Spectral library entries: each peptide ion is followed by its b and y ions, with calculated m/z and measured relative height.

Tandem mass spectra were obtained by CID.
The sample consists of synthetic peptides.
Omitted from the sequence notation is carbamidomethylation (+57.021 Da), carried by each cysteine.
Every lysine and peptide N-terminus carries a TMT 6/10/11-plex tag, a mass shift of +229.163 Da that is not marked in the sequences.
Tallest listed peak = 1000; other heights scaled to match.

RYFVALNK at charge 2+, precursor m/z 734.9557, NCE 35
376.276:430 y1
386.271:410 b1
387.258:40 y5++
433.758:10 b5++
490.319:430 y2
547.321:90 b7++
549.335:100 b2
603.403:310 y3
674.440:510 y4
696.403:150 b3
773.508:210 y5
795.471:230 b4
866.509:170 b5
920.577:330 y6
979.593:230 b6
1083.640:1000 y7
1093.636:380 b7

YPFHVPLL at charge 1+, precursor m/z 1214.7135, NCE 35
393.234:30 b1
637.355:40 b3
774.414:430 b4
822.487:80 y7
873.482:1000 b5
970.535:60 b6
1083.619:160 b7

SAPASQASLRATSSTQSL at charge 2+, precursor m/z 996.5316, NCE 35
317.202:200 b1
388.239:400 b2
485.292:30 b3
556.329:130 b4
575.807:10 y11++
599.841:60 b10++
622.304:20 y6
635.359:40 b11++
643.361:150 b5
685.883:110 b12++
723.352:10 y7
729.399:70 b13++
754.389:10 y15++
771.420:260 b6
772.915:130 b14++
794.389:40 y8
802.916:30 y16++
823.439:200 b15++
838.434:20 y17++
842.457:240 b7
887.468:620 b16++
929.489:150 b8
930.984:1000 b17++
950.490:200 y9
1042.573:110 b9
1063.574:100 y10
1150.606:200 y11
1198.674:120 b10
1221.643:250 y12
1269.711:40 b11
1349.702:110 y13
1370.759:90 b12
1436.734:190 y14
1457.791:50 b13
1507.771:70 y15
1544.823:40 b14
1604.824:990 y16
1645.871:30 b15
1675.861:200 y17
1773.929:10 b16

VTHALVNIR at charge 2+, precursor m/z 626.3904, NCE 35
288.203:40 y2
319.695:200 b4++
329.239:400 b1
376.237:370 b5++
402.246:90 y3
411.751:30 y7++
425.771:150 b6++
430.286:250 b2
462.275:50 y8++
482.793:660 b7++
501.314:110 y4
539.335:330 b8++
567.345:240 b3
614.398:190 y5
638.382:170 b4
685.436:300 y6
751.466:260 b5
822.494:420 y7
850.535:260 b6
923.542:1000 y8
964.578:180 b7
1077.662:210 b8

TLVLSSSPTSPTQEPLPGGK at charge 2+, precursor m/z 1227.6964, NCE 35
376.276:60 y1
433.297:60 y2
444.302:140 b2
490.319:50 y3
543.370:310 b3
587.371:1000 y4
656.454:280 b4
700.456:50 y5
743.486:240 b5
769.425:30 y13++
797.508:760 y6
812.941:50 y14++
830.518:190 b6
899.973:190 y16++
917.551:430 b7
926.551:120 y7
956.515:10 y17++
1006.049:10 y18++
1054.609:60 y8
1062.591:10 y19++
1115.651:170 b9
1155.657:40 y9
1202.683:320 b10
1252.710:470 y10
1339.742:170 y11
1400.783:60 b12
1440.790:30 y12
1528.842:140 b13
1537.842:800 y13
1624.874:250 y14
1657.885:550 b14
1711.906:180 y15
1754.937:40 b15
1798.938:200 y16
1868.021:440 b16
1912.022:130 y17

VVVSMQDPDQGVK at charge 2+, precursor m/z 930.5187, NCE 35
329.239:100 b1
376.276:140 y1
428.307:240 b2
475.344:30 y2
527.375:240 b3
532.366:80 y3
614.407:130 b4
660.424:390 y4
745.448:70 b5
775.451:20 y5
872.504:1000 y6
873.507:540 b6
987.531:150 y7
988.534:950 b7
1115.589:70 y8
1200.613:290 b9
1246.630:80 y9
1328.672:40 b10
1333.662:210 y10
1385.693:30 b11
1432.730:120 y11
1484.762:70 b12
1531.799:100 y12

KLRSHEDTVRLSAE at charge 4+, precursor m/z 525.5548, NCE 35
219.098:20 y2
286.209:20 b3+++
294.218:30 b1++
306.130:20 y3
315.220:20 b4+++
337.695:10 y6++
350.760:20 b2++
360.906:90 b5+++
403.920:190 b6+++
415.202:60 y11+++
419.214:20 y4
428.810:50 b3++
442.263:1000 b7+++
467.236:140 y12+++
472.326:50 b4++
475.945:230 b8+++
504.930:150 y13+++
508.968:220 b9+++
510.254:280 y9++
540.856:110 b5++
561.002:70 b10+++
575.315:90 y5
578.783:50 y10++
587.428:60 b1
598.697:40 b11+++
605.377:50 b6++
622.299:160 y11++
627.707:160 b12+++
651.386:470 b13+++
662.891:80 b7++
674.383:70 y6
700.512:20 b2
713.414:60 b8++
756.892:40 y13++
762.949:40 b9++
775.431:250 y7
890.458:90 y8
976.576:10 b13++
1019.500:20 y9

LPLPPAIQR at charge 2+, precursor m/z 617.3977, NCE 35
341.206:20 y6++
343.254:360 b1
440.307:20 b2
553.391:110 b3
584.352:10 y5
681.404:120 y6
794.488:10 y7
818.534:40 b6
891.541:1000 y8
931.618:30 b7
1059.676:30 b8

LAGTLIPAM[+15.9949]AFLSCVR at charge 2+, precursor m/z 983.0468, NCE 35
343.254:77 b1
414.291:77 b2
572.361:231 b4
685.445:539 b5
798.529:1000 b6
1167.565:692 y10
1280.649:154 y11

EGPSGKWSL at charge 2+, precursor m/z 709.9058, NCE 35
359.213:580 b1
416.234:260 b2
502.292:20 y7++
507.803:700 b6++
513.287:30 b3
530.803:60 y8++
600.843:1000 b7++
644.359:960 b8++
657.341:70 b5
762.471:70 y4
819.493:170 y5
906.525:80 y6
1003.577:330 y7
1014.598:30 b6
1060.599:910 y8

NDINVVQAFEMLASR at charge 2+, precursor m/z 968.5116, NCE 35
333.188:30 y3
344.213:150 b1
427.215:20 y7++
446.272:50 y4
459.240:1000 b2
572.324:270 b3
576.298:20 y10++
577.313:330 y5
625.832:20 y11++
686.367:580 b4
706.355:110 y6
739.395:170 y13++
785.435:630 b5
796.909:10 y14++
853.424:210 y7
884.504:500 b6
924.461:430 y8
1012.562:300 b7
1052.519:360 y9
1083.600:210 b8
1151.588:630 y10
1230.668:120 b9
1250.656:220 y11
1359.711:260 b10
1364.699:500 y12
1477.783:680 y13
1490.751:80 b11
1592.810:160 y14
1603.835:90 b12
1674.872:60 b13
1761.904:90 b14

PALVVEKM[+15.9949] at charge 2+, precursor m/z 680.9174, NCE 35
398.260:143 b2
511.344:286 b3
523.311:143 y2
598.394:1000 b7++
610.413:428 b4
652.354:143 y3
709.481:143 b5
751.422:286 y4
838.524:286 b6
850.491:143 y5

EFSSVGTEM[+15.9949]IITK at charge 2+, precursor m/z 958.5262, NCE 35
359.213:343 b1
376.276:471 y1
477.323:786 y2
506.281:343 b2
590.407:571 y3
593.313:386 b3
662.373:300 y10++
680.345:671 b4
703.492:286 y4
779.414:1000 b5
836.435:343 b6
850.527:229 y5
937.483:314 b7
979.570:100 y6
1066.525:643 b8
1080.617:129 y7
1137.639:814 y8
1213.561:186 b9
1236.707:186 y9
1323.739:171 y10
1326.645:257 b10
1410.771:157 y11
1439.729:314 b11
1540.777:157 b12
1557.840:143 y12